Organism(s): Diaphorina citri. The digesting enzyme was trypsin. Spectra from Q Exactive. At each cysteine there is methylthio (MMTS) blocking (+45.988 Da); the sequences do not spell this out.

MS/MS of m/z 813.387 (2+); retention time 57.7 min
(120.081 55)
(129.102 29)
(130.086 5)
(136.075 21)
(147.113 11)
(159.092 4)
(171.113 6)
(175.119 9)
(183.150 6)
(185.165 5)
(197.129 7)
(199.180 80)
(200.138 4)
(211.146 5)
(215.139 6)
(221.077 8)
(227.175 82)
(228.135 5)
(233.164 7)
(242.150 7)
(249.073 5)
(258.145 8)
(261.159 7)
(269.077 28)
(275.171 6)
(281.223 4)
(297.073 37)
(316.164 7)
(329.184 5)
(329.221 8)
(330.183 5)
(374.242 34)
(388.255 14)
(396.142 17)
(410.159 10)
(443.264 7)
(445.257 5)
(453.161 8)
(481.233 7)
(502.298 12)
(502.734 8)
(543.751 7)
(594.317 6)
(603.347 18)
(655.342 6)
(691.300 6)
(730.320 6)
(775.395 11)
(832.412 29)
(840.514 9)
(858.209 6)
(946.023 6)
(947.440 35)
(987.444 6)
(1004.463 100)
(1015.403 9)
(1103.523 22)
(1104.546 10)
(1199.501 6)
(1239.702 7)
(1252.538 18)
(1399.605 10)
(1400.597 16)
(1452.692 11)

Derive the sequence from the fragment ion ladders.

The 2+ precursor at m/z 813.387 corresponds to a neutral mass of 1624.759 Da.

For the y series, read from the C-terminus and start from water plus a proton (19.018):
y1 147.113: +128.095 = K
y2 275.171: +128.058 = Q
y3 388.255: +113.084 = L/I
y4 502.298: +114.043 = N
y5 603.347: +101.049 = T
y7 775.395: +172.048 = a gap that may be D + G (this step gives no order)
y8 832.412: +57.017 = G
y9 947.440: +115.028 = a gap consistent with D
y10 1004.463: +57.023 = G
y11 1103.523: +99.060 = V
y12 1252.538: +149.015 = C(+45.99)
y13 1399.605: +147.067 = F
MH+ exceeds the last y ion by 226.16, corresponding to a gap consistent with L/I + L/I

b ions: N-terminus first, starting mass one proton (1.007):
b2 227.175: +226.168 = a gap consistent with L/I + L/I
b3 374.242: +147.067 = F

Putting the steps together: <gap 226.168>FCVG<gap 115.028>G<gap 172.048>TNLQK. This is not a full sequence. I and L are not distinguished.

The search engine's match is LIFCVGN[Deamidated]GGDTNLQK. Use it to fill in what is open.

LI weighs 226.168, for the gap of 226.168.
N[Deamidated] weighs 115.027, for the gap of 115.028.
GD weighs 172.048, for the gap of 172.048.
Its calculated mass is 1624.759 Da, and the precursor gives 1624.759.

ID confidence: firm, 99%
Fragment matches: {"y10": 1004.463, "b2": 227.175, "a2": 199.180, "Imm-F": 120.081, "int. FC": 297.073, "y9": 947.440, "b3": 374.242, "y8": 832.412, "y1-H2O": 129.102, "int. FC-CO": 269.077, "y11": 1103.523, "y12": 1252.538, "y5": 603.347, "int. FCV": 396.142, "y13 iso1": 1400.597, "y3": 388.255, "y4": 502.298, "y1": 147.113, "y7": 775.395, "int. IFC": 410.159, "y13": 1399.605, "int. CV-CO": 221.077, "y10 2+": 502.734, "int. FCVG": 453.161, "y2-NH3": 258.145, "int. IF-CO": 233.164, "int. LQ": 242.150, "y11-NH3 2+": 543.751, "int. IF": 261.159, "y10-NH3": 987.444, "y2": 275.171, "y13-H2O 2+": 691.300, "int. CV": 249.073, "int. NL": 228.135, "y1-NH3": 130.086, "int. TNL": 329.184, "int. NL-CO": 200.138}